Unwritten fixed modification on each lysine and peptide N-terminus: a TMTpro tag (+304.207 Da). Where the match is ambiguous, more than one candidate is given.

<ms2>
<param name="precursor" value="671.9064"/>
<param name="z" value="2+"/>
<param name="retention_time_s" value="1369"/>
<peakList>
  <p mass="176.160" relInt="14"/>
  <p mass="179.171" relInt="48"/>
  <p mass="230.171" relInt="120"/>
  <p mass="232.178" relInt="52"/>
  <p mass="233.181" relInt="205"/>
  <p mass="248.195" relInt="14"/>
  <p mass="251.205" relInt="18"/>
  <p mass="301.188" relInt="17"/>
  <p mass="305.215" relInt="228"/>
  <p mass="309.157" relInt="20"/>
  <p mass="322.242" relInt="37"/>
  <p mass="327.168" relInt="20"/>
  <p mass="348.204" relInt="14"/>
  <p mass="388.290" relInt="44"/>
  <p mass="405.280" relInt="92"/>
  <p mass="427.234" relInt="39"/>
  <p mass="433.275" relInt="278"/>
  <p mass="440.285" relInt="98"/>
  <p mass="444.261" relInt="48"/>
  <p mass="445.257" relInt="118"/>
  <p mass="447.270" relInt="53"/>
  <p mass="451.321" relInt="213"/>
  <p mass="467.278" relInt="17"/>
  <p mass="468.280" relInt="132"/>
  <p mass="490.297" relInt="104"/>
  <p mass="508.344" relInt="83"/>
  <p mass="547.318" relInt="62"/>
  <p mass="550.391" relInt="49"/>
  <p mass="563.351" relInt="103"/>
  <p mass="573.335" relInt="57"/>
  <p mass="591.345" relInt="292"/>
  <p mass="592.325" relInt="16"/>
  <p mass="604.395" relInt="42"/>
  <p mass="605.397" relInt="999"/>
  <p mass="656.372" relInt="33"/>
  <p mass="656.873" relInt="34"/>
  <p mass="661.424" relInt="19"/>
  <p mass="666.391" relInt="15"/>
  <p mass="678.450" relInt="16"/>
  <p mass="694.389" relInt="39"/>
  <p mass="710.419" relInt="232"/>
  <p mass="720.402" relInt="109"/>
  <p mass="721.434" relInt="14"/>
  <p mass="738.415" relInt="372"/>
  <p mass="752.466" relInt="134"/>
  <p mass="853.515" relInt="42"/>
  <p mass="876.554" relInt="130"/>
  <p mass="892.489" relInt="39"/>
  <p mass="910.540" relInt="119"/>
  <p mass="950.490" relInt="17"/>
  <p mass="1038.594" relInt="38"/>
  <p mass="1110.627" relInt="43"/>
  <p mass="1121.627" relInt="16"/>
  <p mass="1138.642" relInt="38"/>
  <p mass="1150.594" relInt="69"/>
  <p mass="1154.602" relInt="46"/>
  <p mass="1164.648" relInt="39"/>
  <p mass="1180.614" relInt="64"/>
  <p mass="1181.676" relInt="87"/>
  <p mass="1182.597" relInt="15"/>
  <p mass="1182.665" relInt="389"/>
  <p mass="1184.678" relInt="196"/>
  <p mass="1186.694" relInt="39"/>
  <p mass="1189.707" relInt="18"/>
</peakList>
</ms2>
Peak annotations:
y_3: 605.397
b_4: 738.415
b_3: 591.345
b_1: 433.275
a_4: 710.419
tag ion: 305.215
y_1: 451.321
y_4: 752.466
y_6: 910.540
b_4-18: 720.402
b_2: 490.297
a_3: 563.351
a_1: 405.280
y_2: 508.344
b_3-18: 573.335
y_5: 853.515
b_6: 892.489
First choice: QGTFPGK - firm, 99%
Chemical formula: C49[13C]14H101N11[15N]4O16
Theoretical neutral mass: 1341.7902 Da
Precursor error: +6.0 ppm
Bonds covered: 6 of 6
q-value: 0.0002
Protein: Cytochrome c oxidase subunit 6B2 (Cox6b2, Q80ZN9)
Species: Mus musculus
Precursor neutral mass: 1341.798 Da
Residues whose order the peaks leave open: none

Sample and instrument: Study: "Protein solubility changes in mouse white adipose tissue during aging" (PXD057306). The sample was obtained from Mus musculus. Sample conditions: run type: fraction series; material: white adipose tissue; fraction: basic pH reverse phase fraction 34. Digestion protease: trypsin. The spectra come from Q Exactive HF, and fragmentation was by HCD.